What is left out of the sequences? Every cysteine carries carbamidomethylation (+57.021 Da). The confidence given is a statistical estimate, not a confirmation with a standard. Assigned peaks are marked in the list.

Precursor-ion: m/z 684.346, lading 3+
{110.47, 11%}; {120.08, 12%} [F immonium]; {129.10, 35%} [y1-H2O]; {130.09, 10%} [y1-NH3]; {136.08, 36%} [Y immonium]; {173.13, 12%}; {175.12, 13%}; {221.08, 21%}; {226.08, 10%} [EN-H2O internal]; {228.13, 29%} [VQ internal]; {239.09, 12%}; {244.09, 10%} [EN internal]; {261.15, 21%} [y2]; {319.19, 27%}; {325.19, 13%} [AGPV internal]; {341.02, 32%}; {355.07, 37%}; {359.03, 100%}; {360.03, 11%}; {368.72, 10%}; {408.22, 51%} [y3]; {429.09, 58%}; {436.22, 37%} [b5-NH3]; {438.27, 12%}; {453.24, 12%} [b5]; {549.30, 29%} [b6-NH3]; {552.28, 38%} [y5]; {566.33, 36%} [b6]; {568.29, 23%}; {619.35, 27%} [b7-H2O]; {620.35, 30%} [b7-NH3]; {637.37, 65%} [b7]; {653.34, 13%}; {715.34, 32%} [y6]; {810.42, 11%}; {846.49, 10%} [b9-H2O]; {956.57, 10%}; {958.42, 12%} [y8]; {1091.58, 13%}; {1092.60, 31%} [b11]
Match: QAGPVIAVQVENEYGSFNK with an M+1 precursor (highly likely, 90%)
Mods: none
Matched intensity: 58%
Observed mass: 2050.016 Da (M+1 peak)
Residues whose order the peaks leave open: Q1-V5, V8-E11, N12-E13, G15-S16, N18-K19

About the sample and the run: Sample species: Homo sapiens. Peptides were produced with trypsin as the protease. The spectra were recorded with HCD fragmentation.